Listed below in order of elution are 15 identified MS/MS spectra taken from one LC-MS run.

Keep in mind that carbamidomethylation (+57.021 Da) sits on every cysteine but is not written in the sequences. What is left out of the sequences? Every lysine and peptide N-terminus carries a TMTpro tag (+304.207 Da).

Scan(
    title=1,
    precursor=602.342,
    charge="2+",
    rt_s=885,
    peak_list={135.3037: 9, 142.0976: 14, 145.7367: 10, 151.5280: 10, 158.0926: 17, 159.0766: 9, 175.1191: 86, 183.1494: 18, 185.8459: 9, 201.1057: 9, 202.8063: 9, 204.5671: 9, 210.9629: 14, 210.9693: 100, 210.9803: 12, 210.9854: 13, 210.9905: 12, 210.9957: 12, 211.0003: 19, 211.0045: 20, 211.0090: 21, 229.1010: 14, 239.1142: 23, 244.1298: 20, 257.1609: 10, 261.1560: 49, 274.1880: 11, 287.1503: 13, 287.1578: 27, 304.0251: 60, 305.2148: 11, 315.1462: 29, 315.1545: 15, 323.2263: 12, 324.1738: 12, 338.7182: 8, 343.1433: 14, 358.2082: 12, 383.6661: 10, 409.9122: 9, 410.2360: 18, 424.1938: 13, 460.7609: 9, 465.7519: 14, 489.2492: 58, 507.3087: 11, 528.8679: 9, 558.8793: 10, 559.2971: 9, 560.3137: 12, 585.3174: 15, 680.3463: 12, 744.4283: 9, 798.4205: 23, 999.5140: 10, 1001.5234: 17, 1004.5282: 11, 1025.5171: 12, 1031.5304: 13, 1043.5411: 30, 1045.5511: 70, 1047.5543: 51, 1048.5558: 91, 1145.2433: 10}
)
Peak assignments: y1 (175.1191); y2 (274.1880); y5 (560.3137); y7 (798.4205); b2 (507.3087); b6^2 (465.7519); y1-17 (158.0926); y2-17 (257.1609); y6-17 (680.3463); whole tag (305.2148)
Candidate sequences:
1. TTHTGQVR, highly likely, 90%
Molecular formula: C44[13C]7H87N15[15N]2O16
Intensity explained: 16%
Residues whose order the peaks leave open: T4-Q6

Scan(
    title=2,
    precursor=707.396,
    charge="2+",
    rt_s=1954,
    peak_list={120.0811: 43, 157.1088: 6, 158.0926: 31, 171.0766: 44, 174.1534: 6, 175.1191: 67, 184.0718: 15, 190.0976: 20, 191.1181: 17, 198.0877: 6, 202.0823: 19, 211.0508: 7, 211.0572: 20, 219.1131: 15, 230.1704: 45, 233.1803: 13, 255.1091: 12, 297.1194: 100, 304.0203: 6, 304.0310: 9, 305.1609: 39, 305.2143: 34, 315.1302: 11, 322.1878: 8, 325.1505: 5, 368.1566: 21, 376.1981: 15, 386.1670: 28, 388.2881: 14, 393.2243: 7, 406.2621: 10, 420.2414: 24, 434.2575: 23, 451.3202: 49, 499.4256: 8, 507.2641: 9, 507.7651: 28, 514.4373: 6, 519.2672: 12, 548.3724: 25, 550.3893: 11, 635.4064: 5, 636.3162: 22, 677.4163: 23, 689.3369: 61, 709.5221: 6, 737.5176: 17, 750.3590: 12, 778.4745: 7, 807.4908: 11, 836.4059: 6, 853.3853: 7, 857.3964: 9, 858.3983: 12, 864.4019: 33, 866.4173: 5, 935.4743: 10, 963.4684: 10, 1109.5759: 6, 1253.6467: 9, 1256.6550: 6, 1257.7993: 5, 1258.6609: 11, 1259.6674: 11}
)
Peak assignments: y1 (451.3202); y2 (550.3893); y4 (778.4745); b1 (434.2575); b3 (636.3162); b4 (750.3590); b5 (864.4019); b6 (963.4684); a1 (406.2621); a5 (836.4059); a6 (935.4743); whole tag (305.2143)
Candidate sequences:
1. ESDNNVK, highly likely, 90%
Molecular formula: C47[13C]14H102N12[15N]4O21
Intensity explained: 19%
Residues whose order the peaks leave open: S2-D3

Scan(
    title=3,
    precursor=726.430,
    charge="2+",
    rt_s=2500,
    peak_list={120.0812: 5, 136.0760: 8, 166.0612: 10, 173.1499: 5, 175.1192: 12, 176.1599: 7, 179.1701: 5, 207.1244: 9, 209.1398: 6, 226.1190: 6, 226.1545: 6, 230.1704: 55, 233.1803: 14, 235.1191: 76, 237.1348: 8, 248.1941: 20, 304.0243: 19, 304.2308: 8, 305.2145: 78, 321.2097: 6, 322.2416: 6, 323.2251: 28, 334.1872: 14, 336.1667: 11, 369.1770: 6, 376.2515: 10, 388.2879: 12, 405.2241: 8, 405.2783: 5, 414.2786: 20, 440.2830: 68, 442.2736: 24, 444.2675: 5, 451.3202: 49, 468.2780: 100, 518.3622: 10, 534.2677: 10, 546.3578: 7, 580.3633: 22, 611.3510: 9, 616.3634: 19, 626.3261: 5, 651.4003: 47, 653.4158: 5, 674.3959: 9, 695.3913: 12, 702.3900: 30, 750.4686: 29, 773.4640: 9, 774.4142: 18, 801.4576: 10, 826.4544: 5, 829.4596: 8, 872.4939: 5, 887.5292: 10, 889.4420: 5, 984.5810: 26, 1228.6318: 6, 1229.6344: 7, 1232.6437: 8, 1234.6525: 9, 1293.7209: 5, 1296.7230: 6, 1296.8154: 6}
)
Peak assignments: y1 (451.3202); y2 (580.3633); y3 (651.4003); y4 (750.4686); y5 (887.5292); y5^2 (444.2675); y6 (984.5810); b1 (468.2780); b3 (702.3900); b4 (801.4576); b5 (872.4939); a1 (440.2830); a3 (674.3959); a4 (773.4640); PHV internal (334.1872); PHVA internal (405.2241); PHVAE internal (534.2677); imm Y (136.0760); whole tag (305.2145)
Candidate sequences:
1. YPHVAEK, almost certain, 99%
Molecular formula: C55[13C]14H108N12[15N]4O17
Intensity explained: 49%
Residues whose order the peaks leave open: none

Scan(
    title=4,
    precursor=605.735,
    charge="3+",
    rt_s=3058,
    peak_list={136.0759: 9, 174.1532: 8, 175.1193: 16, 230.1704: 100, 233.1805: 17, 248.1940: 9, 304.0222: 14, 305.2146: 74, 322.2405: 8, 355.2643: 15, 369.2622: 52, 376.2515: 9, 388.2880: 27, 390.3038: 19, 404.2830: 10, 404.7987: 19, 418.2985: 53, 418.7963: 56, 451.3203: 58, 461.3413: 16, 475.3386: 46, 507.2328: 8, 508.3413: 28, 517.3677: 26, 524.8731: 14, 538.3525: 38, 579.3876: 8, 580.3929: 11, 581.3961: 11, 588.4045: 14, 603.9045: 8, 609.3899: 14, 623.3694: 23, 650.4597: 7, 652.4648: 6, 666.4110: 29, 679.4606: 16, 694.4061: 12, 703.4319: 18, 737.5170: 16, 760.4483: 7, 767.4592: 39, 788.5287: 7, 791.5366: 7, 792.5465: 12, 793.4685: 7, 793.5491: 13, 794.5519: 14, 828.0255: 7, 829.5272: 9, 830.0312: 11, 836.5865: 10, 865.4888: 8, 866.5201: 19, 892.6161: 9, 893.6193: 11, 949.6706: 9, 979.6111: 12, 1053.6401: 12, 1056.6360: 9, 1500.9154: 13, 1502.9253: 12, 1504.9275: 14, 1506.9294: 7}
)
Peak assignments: y1 (451.3203); y2 (538.3525); y3 (609.3899); y4 (666.4110); y5 (767.4592); y6 (866.5201); y7 (979.6111); b1 (737.5170); b1^2 (369.2622); b2 (836.5865); b2^2 (418.7963); b3 (949.6706); b3^2 (475.3386); b4^2 (524.8731); b6^2 (603.9045); whole tag (305.2146)
Candidate sequences:
1. KVIVTGASK, almost certain, 99%
Molecular formula: C64[13C]21H150N14[15N]6O21
Intensity explained: 40%
Residues whose order the peaks leave open: none

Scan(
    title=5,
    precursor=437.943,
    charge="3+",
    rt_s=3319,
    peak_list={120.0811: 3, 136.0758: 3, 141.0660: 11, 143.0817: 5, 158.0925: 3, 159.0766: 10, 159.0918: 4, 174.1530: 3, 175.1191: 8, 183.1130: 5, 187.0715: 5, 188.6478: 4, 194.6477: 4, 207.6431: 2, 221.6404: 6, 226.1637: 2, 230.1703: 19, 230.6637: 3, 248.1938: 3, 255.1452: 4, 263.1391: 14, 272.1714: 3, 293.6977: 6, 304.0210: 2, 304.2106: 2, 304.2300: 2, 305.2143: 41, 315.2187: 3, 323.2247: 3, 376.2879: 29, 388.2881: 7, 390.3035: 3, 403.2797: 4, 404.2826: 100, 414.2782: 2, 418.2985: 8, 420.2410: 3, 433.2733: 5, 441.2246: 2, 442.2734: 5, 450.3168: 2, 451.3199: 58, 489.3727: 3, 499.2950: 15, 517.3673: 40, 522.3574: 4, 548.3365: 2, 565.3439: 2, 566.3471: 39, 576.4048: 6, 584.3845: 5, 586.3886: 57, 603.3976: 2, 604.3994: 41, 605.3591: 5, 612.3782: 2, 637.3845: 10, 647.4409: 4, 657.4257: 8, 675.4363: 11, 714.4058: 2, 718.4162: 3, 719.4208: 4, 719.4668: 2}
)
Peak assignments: y1 (451.3199); y1^2 (226.1637); y2 (566.3471); y3 (637.3845); b1 (404.2826); b2 (517.3673); b3 (604.3994); b4 (675.4363); y2-18 (548.3365); b3-18 (586.3886); b4-18 (657.4257); a1 (376.2879); a2 (489.3727); a3 (576.4048); a4 (647.4409); SA-18 internal (141.0660); AA internal (143.0817); SA internal (159.0766); AD internal (187.0715); whole tag (305.2143)
Candidate sequences:
1. VLSAADK, highly likely, 95%
Molecular formula: C46[13C]14H104N10[15N]4O17
Intensity explained: 71%
Residues whose order the peaks leave open: none

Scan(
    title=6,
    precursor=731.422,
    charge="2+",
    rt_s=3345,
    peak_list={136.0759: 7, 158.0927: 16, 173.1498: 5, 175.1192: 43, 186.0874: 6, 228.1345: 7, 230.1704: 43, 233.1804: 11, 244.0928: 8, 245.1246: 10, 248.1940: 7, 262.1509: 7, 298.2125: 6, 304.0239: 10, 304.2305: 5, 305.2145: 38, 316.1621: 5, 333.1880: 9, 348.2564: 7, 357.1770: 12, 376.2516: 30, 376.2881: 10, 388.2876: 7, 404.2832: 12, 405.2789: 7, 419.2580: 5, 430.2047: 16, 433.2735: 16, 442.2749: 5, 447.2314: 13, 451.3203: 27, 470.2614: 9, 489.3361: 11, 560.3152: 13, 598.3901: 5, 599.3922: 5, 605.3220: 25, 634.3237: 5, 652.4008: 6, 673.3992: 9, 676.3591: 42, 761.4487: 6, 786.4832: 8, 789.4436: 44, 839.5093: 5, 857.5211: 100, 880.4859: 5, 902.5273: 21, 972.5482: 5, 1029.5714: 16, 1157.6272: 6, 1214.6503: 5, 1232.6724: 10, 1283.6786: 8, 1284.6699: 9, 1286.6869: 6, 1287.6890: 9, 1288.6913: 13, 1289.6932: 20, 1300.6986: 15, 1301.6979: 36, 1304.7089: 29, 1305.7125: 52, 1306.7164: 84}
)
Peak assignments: y1 (175.1192); y2 (262.1509); y3 (333.1880); y4 (447.2314); y5 (560.3152); y6 (673.3992); y7 (786.4832); y8 (857.5211); y9 (972.5482); y10 (1029.5714); b1 (433.2735); b3 (605.3220); b4 (676.3591); b5 (789.4436); b6 (902.5273); y1-17 (158.0927); y2-17 (245.1246); y3-17 (316.1621); y4-17 (430.2047); y8-18 (839.5093); a1 (405.2789); a5 (761.4487); NA internal (186.0874); IN internal (228.1345); GDA internal (244.0928); AII internal (298.2125); GDAI internal (357.1770); whole tag (305.2145)
Candidate sequences:
1. QGDAIIINASR, almost certain, 99%
Molecular formula: C56[13C]7H109N17[15N]2O20
Intensity explained: 49%
Residues whose order the peaks leave open: none

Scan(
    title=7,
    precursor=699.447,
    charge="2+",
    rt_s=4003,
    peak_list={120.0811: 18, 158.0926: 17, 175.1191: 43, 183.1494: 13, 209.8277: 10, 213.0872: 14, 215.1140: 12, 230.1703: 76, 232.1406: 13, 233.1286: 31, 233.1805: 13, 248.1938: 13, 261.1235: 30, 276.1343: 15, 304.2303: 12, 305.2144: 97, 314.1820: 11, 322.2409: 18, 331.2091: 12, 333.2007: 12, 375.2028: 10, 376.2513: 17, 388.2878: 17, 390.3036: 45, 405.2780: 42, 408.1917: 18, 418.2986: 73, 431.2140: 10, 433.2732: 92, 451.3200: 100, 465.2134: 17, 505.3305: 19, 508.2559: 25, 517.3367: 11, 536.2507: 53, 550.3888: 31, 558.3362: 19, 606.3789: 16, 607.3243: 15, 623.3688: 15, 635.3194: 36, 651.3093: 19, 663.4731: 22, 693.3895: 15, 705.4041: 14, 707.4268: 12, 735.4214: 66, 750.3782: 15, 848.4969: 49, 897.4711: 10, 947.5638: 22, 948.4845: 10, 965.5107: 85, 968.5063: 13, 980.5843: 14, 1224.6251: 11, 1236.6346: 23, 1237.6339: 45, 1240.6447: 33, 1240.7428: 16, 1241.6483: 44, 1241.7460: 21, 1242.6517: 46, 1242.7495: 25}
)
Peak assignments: y1 (451.3200); y2 (550.3888); y3 (663.4731); b1 (418.2986); b2 (505.3305); b3 (606.3789); b4 (735.4214); b5 (848.4969); a1 (390.3036); a4 (707.4268); STEL internal (431.2140); whole tag (305.2144)
Candidate sequences:
1. ISTELVK, almost certain, 99%
Molecular formula: C51[13C]14H114N10[15N]4O18
Intensity explained: 30%
Residues whose order the peaks leave open: none

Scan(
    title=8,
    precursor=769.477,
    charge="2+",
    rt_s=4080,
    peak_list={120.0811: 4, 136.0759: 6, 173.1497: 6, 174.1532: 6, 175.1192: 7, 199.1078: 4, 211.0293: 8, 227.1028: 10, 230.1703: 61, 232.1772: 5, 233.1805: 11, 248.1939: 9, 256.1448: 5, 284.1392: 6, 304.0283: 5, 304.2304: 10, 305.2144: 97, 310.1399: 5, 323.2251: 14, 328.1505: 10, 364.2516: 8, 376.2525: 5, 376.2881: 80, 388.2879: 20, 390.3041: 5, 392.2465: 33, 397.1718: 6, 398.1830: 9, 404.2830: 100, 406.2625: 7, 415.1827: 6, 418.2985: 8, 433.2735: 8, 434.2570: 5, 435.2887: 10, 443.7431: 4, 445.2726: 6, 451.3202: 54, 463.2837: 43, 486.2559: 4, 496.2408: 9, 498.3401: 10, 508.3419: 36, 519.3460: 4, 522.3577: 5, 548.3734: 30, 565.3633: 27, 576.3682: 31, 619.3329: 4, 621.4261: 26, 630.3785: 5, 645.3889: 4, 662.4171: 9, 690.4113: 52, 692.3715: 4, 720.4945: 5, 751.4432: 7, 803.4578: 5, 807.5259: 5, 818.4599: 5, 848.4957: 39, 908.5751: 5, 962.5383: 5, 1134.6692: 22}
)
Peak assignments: y1 (451.3202); y2 (508.3419); y3 (621.4261); y4 (720.4945); y5 (807.5259); y6 (908.5751); y8 (1134.6692); b1 (404.2830); b3 (630.3785); b5 (818.4599); a1 (376.2881); PET-18 internal (310.1399); PET internal (328.1505); PETS internal (415.1827); whole tag (305.2144)
Candidate sequences:
1. VPETSVLGK, almost certain, 99%
Molecular formula: C57[13C]14H122N12[15N]4O20
Intensity explained: 43%
Residues whose order the peaks leave open: P2-E3

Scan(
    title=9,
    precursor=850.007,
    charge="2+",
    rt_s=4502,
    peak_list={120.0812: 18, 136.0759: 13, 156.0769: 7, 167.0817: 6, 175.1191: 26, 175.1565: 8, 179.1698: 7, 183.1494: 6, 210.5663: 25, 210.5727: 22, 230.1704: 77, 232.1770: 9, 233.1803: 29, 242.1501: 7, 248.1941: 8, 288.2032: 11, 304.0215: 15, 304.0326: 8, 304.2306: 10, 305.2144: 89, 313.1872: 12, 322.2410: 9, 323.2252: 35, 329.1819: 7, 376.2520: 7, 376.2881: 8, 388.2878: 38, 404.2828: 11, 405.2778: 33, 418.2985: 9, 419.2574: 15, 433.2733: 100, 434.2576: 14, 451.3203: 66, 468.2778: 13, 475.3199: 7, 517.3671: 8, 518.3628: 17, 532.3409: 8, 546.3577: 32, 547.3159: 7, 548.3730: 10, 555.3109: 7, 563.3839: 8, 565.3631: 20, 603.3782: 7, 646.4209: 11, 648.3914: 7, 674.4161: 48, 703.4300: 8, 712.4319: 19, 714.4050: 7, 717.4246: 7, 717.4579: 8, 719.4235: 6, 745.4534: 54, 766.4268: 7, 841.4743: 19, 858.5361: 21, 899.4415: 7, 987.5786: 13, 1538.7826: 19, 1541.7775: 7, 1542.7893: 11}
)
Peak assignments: y1 (451.3203); y2 (565.3631); y3 (712.4319); y4 (841.4743); b1 (433.2733); b2 (546.3577); b3 (674.4161); b4 (745.4534); b5 (858.5361); b6 (987.5786); a1 (405.2778); a2 (518.3628); a3 (646.4209); a4 (717.4579); LQA internal (313.1872); imm F (120.0812); whole tag (305.2144)
Candidate sequences:
1. QLQAIEFNK, almost certain, 99%
Molecular formula: C65[13C]14H129N15[15N]4O21
Intensity explained: 49%
Residues whose order the peaks leave open: none

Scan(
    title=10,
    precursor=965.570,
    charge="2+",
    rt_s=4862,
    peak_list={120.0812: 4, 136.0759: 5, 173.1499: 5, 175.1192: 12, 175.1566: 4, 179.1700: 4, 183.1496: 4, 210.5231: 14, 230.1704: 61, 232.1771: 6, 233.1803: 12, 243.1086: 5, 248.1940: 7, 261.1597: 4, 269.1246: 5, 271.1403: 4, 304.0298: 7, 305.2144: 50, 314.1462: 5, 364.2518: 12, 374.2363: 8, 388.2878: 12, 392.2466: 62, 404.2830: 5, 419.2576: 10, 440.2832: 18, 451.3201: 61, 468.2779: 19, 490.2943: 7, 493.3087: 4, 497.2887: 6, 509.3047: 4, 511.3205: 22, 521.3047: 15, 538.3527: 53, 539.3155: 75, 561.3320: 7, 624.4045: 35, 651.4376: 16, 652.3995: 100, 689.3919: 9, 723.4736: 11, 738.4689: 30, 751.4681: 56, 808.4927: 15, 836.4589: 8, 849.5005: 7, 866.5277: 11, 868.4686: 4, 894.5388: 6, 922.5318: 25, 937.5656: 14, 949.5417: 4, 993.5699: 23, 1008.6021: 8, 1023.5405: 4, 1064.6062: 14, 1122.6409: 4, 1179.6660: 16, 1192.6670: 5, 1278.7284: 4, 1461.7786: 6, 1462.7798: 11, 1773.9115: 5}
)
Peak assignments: y1 (451.3201); y2 (538.3527); y3 (651.4376); y4 (738.4689); y5 (866.5277); y6 (937.5656); y7 (1008.6021); y8 (1122.6409); y9 (1179.6660); y10 (1278.7284); b1 (392.2466); b2 (539.3155); b3 (652.3995); b4 (751.4681); b5 (808.4927); b6 (922.5318); b7 (993.5699); b8 (1064.6062); b9 (1192.6670); y5-17 (849.5005); b2-18 (521.3047); b12-17 (1462.7798); a1 (364.2518); a2 (511.3205); a3 (624.4045); a4 (723.4736); a6 (894.5388); GNA internal (243.1086); FL internal (261.1597); VGN internal (271.1403); GNAA internal (314.1462); imm F (120.0812); whole tag (305.2144)
Candidate sequences:
1. SFLVGNAAQSLSK, almost certain, 99%
Molecular formula: C74[13C]14H146N18[15N]4O25
Intensity explained: 73%
Residues whose order the peaks leave open: none

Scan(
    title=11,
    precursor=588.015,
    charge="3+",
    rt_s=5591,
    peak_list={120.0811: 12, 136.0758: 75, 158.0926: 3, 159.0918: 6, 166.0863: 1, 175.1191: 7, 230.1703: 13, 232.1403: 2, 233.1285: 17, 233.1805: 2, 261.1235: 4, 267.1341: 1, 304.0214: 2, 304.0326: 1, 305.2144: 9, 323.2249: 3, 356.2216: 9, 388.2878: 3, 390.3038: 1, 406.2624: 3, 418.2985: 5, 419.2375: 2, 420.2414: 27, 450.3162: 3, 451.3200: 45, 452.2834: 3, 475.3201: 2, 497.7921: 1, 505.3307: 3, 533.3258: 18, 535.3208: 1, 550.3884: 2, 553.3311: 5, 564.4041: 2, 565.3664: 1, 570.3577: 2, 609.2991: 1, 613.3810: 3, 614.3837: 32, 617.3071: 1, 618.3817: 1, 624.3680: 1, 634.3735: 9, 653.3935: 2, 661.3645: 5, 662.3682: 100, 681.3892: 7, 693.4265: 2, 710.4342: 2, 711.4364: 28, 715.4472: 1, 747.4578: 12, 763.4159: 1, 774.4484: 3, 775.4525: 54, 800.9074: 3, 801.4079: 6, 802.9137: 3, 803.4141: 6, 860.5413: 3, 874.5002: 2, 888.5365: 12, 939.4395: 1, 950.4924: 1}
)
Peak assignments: y1 (451.3200); y2 (614.3837); y3 (711.4364); y3^2 (356.2216); y4 (874.5002); b1 (420.2414); b2 (533.3258); b3 (662.3682); b4 (775.4525); b5 (888.5365); y3-18 (693.4265); a2 (505.3307); a3 (634.3735); a4 (747.4578); a5 (860.5413); YP-28 internal (233.1285); YP internal (261.1235); imm Y (136.0758); whole tag (305.2144)
Candidate sequences:
1. DIELLYPYK, almost certain, 99%
Molecular formula: C72[13C]14H134N12[15N]4O22
Intensity explained: 77%
Residues whose order the peaks leave open: none

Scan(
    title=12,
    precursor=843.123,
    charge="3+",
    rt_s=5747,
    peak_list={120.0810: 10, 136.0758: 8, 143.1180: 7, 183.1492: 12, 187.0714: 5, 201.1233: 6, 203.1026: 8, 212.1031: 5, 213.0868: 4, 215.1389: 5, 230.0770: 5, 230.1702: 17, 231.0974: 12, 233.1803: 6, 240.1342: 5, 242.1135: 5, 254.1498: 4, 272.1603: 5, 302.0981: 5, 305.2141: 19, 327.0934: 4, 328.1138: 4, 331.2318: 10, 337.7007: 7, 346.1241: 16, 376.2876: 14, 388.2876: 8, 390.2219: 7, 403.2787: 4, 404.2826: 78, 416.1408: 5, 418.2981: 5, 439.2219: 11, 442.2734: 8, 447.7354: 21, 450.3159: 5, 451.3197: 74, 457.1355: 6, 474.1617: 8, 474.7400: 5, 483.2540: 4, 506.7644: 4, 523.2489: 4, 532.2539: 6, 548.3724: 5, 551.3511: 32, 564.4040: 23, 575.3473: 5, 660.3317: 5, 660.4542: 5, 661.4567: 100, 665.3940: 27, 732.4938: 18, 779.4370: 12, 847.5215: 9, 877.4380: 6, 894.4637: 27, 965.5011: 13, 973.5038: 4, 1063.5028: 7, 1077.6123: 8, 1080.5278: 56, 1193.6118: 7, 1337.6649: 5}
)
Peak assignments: y1 (451.3197); y2 (564.4040); y3 (661.4567); y3^2 (331.2318); y4 (732.4938); y5 (847.5215); y7 (1077.6123); b1 (404.2826); b2 (551.3511); b3 (665.3940); b4 (779.4370); b5 (894.4637); b6 (965.5011); b7 (1080.5278); b8 (1193.6118); b10 (1337.6649); b5-17 (877.4380); b7-17 (1063.5028); a1 (376.2876); DA internal (187.0714); LS internal (201.1233); TE-28 internal (203.1026); TE-18 internal (213.0868); IT internal (215.1389); ND internal (230.0770); TE internal (231.0974); GIT-18 internal (254.1498); GIT internal (272.1603); DAD internal (302.0981); TED-18 internal (328.1138); TED internal (346.1241); NDAD internal (416.1408); imm F (120.0810); whole tag (305.2141)
Candidate sequences:
1. VFNNDADLSGITEDAPLK, almost certain, 99%
Molecular formula: C99[13C]14H181N23[15N]4O37
Intensity explained: 76%
Residues whose order the peaks leave open: S9-G10, T12-E13

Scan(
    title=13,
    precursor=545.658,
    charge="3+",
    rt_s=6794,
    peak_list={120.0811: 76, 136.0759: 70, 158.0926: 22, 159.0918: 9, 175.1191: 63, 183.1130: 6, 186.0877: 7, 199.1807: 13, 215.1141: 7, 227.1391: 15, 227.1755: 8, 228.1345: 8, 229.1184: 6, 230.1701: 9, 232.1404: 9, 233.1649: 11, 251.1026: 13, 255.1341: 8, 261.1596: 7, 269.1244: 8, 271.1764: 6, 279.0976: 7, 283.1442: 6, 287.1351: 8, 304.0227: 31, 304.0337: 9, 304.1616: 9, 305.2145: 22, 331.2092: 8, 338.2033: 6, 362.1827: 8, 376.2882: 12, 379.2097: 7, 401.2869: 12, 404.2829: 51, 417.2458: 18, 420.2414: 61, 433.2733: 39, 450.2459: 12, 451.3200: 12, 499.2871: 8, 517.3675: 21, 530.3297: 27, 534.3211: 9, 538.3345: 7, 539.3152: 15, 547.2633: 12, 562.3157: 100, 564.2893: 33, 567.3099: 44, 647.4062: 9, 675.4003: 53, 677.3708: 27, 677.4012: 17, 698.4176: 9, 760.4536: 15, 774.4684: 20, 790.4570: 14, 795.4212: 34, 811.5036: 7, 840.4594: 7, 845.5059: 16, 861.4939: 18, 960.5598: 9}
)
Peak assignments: y1 (175.1191); y2 (232.1404); y3 (379.2097); y4 (450.2459); y5 (564.2893); y6 (677.3708); y7 (790.4570); y8 (861.4939); y9 (960.5598); b1 (433.2733); b2 (562.3157); b3 (675.4003); b4 (774.4684); b5 (845.5059); y1-17 (158.0926); y2-17 (215.1141); y3-17 (362.1827); y5-17 (547.2633); a2 (534.3211); a3 (647.4062); NA internal (186.0877); LL-28 internal (199.1807); LL internal (227.1755); LN internal (228.1345); imm F (120.0811); whole tag (305.2145)
Candidate sequences:
1. QEIVALLNAFGR, almost certain, 99%
Molecular formula: C68[13C]7H124N18[15N]2O20
Intensity explained: 50%
Residues whose order the peaks leave open: none
Probably mixed in: DFIDYFLIER/3 at m/z 545.63, with y2 (304.1616); y3 (417.2458); y4 (530.3297); b2 (567.3099); y5 (677.4012); b4 (795.4212); y6 (840.4594)

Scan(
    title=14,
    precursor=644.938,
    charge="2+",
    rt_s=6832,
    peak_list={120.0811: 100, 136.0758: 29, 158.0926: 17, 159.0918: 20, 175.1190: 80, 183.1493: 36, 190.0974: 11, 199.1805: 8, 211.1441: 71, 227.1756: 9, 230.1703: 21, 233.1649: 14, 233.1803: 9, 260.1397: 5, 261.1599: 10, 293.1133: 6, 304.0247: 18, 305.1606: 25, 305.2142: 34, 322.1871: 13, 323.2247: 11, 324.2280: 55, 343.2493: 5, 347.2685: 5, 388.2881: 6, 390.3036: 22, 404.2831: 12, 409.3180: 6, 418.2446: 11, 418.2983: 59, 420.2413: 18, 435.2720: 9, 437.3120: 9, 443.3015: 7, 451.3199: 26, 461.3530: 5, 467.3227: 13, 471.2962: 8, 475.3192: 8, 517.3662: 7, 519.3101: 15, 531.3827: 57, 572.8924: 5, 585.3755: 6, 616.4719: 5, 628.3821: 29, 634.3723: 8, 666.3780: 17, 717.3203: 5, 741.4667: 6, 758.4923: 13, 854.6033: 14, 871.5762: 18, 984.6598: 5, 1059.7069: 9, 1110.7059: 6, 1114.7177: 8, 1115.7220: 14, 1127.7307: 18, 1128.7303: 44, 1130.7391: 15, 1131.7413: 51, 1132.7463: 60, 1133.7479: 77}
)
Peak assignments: y1 (175.1190); y2 (322.1871); y3 (435.2720); y6 (758.4923); y7 (871.5762); b1 (418.2983); b2 (531.3827); b5 (854.6033); y1-17 (158.0926); y2-17 (305.1606); y3-17 (418.2446); y5-17 (628.3821); y6-17 (741.4667); a1 (390.3036); a3 (616.4719); LLP internal (324.2280); LLPL internal (437.3120); PLIF internal (471.2962); imm F (120.0811); whole tag (305.2142)
Candidate sequences:
1. LLLPLIFR, almost certain, 98%
Molecular formula: C58[13C]7H110N12[15N]2O12
Intensity explained: 44%
Residues whose order the peaks leave open: L3-L5

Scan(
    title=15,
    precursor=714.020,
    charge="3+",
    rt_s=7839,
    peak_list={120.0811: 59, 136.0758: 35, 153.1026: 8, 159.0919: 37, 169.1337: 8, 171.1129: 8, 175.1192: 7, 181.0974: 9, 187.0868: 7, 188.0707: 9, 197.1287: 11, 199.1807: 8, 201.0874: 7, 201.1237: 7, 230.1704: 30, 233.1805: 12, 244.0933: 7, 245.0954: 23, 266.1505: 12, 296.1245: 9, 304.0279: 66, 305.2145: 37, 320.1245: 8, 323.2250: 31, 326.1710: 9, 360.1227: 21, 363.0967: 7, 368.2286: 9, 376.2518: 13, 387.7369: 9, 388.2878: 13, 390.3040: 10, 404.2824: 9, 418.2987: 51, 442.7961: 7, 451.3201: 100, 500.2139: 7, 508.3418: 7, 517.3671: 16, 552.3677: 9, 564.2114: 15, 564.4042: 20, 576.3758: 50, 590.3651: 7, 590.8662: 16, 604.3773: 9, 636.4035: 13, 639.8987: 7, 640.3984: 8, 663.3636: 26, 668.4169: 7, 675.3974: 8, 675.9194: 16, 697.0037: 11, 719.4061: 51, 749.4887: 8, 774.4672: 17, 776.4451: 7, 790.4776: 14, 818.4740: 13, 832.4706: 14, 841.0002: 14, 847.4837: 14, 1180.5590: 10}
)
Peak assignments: y2 (320.1245); y4 (564.2114); b1 (418.2987); b2 (604.3773); b3 (719.4061); b4 (818.4740); b7 (1180.5590); y1-18 (187.0868); y4-64 (500.2139); a1 (390.3040); a4 (790.4776); PM[Oxidation]D internal (360.1227); SCD internal (363.0967); imm W (159.0919); whole tag (305.2145)
Candidate sequences:
1. LWDVSCDLLGLPM[Oxidation]DW, almost certain, 99%
Molecular formula: C91[13C]7H147N19[15N]2O28S2
Intensity explained: 26%
Residues whose order the peaks leave open: S5-D7, L8-L11, P12-M13, D14-W15

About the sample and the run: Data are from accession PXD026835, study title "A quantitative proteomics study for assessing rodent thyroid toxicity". The sample comes from Rattus norvegicus. Protease for the digest: trypsin. Instrument: Q Exactive HF, HCD.